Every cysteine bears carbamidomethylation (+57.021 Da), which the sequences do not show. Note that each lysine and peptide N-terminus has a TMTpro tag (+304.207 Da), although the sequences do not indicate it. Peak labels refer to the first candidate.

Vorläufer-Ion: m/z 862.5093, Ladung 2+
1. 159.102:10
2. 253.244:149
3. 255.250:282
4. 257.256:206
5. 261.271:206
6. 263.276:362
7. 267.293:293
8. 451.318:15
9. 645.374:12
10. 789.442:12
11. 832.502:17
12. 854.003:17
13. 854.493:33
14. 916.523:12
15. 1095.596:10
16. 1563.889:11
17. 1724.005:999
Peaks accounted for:
451.318	y(1) +K
789.442	b(4)
854.003	prec-NH3 2+
1724.005	prec
Shortlist: {"QDLQLEELK": "60%"}

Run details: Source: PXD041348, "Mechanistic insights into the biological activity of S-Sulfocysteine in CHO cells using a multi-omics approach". The sample derives from Cricetulus griseus. The sample: run type: fraction series; strain: CHO-K1 GS; material: cells; extract: tryptic peptides, high pH reversed-phase fraction; fraction: fraction 2. Enzyme: trypsin. The instrument in this experiment was timsTOF Pro.